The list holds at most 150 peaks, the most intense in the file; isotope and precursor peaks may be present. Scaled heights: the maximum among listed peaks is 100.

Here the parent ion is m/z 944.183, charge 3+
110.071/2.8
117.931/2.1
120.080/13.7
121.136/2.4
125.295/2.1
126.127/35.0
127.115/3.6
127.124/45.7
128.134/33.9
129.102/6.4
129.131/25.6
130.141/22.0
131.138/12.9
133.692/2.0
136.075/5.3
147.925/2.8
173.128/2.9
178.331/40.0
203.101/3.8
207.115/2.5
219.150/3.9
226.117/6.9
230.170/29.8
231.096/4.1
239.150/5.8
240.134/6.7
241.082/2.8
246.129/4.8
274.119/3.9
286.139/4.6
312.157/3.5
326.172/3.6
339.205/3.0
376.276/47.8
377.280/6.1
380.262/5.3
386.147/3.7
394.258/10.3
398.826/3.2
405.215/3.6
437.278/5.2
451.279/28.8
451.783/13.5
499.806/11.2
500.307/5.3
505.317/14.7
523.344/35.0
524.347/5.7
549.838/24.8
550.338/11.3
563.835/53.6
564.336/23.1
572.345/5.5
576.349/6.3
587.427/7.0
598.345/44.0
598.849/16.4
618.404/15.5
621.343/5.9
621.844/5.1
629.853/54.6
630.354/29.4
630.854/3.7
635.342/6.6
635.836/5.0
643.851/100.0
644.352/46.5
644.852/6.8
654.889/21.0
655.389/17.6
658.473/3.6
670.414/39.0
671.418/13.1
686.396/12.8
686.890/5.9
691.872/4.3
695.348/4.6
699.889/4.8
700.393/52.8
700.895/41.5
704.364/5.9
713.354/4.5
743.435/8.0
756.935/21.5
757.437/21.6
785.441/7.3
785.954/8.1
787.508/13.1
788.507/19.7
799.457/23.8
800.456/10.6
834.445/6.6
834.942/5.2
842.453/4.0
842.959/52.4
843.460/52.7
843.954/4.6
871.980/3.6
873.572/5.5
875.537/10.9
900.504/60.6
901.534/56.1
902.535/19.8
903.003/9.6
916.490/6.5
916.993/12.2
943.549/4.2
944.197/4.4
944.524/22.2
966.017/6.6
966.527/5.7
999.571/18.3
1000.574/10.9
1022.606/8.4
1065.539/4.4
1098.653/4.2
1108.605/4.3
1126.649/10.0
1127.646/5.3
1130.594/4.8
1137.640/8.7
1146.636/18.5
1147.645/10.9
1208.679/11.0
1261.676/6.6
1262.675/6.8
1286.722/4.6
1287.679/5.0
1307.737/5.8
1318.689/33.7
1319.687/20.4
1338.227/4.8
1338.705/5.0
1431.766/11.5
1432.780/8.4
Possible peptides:
#1 [TMT6plex]-K[TMT6plex]AENPQC[Carbamidomethyl]LLGDFVTEFFK[TMT6plex] (99%)
Monoisotopic mass: 2829.5344 Da; Intensity explained: 63%; Measured neutral mass: 2829.527 Da; Order not fixed by the main ion series: A2-E3
Peak annotations: 120.080 immonium F; 126.127 reporter; 127.124 reporter; 128.134 reporter; 129.131 reporter; 130.141 reporter; 131.138 reporter; 203.101 int TE-CO; 226.117 int PQ; 230.170 tag ion; 231.096 int TE; 286.139 int LGD; 376.276 y1; 377.280 y1+i; 386.147 int PQC[Carbamidomethyl]; 394.258 b3(2+); 451.279 b4(2+); 451.783 b4(2+)+i; 499.806 b5(2+); 500.307 b5(2+)+i; 523.344 y2; 524.347 y2+i; 563.835 b6(2+); 564.336 b6(2+)+i; 587.427 b1; 635.342 b7-NH3(2+); 643.851 b7(2+); 644.352 b7(2+)+i; 644.852 b7(2+)+2i; 670.414 y3; 671.418 y3+i; 691.872 b8-NH3(2+); 700.393 b8(2+); 700.895 b8(2+)+i; 756.935 b9(2+); 757.437 b9(2+)+i; 785.441 b10(2+); 787.508 b3; 799.457 y4; 800.456 y4+i; 834.445 b11-NH3(2+); 834.942 b11-NH3(2+)+i; 842.959 b11(2+); 843.460 b11(2+)+i; 900.504 y5; 916.490 b12(2+); 916.993 b12(2+)+i; 999.571 y6; 1000.574 y6+i; 1146.636 y7; 1147.645 y7+i; 1261.676 y8; 1262.675 y8+i; 1318.689 y9; 1319.687 y9+i; 1431.766 y10; 1432.780 y10+i

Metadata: Sampled organism(s): Homo sapiens. Recorded for this sample: material: cultured cells. The proteins had been digested by trypsin. Instrument: Orbitrap Fusion Lumos, HCD.